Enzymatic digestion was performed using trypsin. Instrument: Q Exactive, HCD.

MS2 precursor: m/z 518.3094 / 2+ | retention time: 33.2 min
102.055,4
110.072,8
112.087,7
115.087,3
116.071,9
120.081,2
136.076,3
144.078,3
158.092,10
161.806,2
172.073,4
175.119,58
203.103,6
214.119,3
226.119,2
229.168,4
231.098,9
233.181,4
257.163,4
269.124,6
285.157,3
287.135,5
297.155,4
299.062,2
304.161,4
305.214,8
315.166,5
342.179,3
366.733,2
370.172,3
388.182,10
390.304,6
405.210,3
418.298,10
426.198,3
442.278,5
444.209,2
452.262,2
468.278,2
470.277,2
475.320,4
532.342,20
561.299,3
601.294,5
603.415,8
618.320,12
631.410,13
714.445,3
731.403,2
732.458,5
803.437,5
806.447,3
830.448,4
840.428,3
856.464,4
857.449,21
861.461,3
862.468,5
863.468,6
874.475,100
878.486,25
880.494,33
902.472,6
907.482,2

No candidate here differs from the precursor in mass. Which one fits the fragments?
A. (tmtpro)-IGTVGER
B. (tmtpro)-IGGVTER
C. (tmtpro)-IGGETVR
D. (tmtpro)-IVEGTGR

B, sequence (tmtpro)-IGGVTER. How many b and y ions does each candidate match? 7 for A, 10 for B, 6 for C and 3 for D.

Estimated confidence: 99%
Peak identities: imm E at 102.055, imm R-NH3 at 112.087, y1-NH3 at 158.092, y1 at 175.119, int. GGV at 214.119, y2-NH3 at 287.135, y2 at 304.161, intact tag at 305.214, int. GGVT at 315.166, y3-NH3 at 388.182, a1 at 390.304, y3 at 405.210, b1 at 418.298, b2 at 475.320, b3 at 532.342, y5 at 561.299, y6-NH3 at 601.294, a4 at 603.415, y6 at 618.320, b4 at 631.410, b5-H2O at 714.445, b5 at 732.458